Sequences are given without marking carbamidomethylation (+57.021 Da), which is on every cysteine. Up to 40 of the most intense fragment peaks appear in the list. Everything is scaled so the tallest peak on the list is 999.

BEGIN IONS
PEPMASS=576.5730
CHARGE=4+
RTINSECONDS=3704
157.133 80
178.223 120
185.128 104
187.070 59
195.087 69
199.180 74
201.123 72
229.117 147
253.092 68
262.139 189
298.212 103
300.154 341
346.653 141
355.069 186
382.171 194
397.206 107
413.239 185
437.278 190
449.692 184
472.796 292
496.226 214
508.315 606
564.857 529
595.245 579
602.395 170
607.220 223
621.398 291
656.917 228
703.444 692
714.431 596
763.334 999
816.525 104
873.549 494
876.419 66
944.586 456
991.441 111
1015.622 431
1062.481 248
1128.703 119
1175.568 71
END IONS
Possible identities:
  GHDLGDPAIDALLAAGITTVKVR [99%]
Intensity explained: 90%
Cleavages seen: 14 of 22
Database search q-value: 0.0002
Precursor neutral mass: 2302.263 Da
Ions assigned:
157.133  internal AI-CO
185.128  internal AI
187.070  internal DA
195.087  b2
201.123  internal TV
229.117  internal DL
253.092  internal HD
298.212  internal ALL
300.154  internal AID
346.653  b7++
382.171  b8++
397.206  internal DPAI
413.239  internal IDAL
437.278  y8++
472.796  y9++
496.226  b10++
508.315  y10++
564.857  y11++
595.245  b6
602.395  y5
621.398  y12++
656.917  y13++
703.444  y6
714.431  y14++
763.334  b8
816.525  y7
873.549  y8
876.419  b9
944.586  y9
991.441  b10
1015.622  y10
1062.481  b11
1128.703  y11
1175.568  b12

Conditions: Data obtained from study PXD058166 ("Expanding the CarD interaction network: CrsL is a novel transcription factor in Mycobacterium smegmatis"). The origin of the sample is Mycolicibacterium smegmatis. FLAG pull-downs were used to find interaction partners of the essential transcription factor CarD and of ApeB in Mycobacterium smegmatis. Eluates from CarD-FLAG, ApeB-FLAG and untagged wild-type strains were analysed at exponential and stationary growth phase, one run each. Conditions of this sample: material: cells; genotype: CarD-FLAG; treatment: anhydrotetracycline induction; dose: 1 ng/mL anhydrotetracycline; time: exponential phase (6 h); medium: Middlebrook 7H9 with 0.2% glycerol and 0.05% Tween 80; extract: anti-FLAG immunoprecipitation eluate. The enzyme used for digestion was trypsin. Fragmentation: HCD; instrument: Orbitrap Fusion Lumos.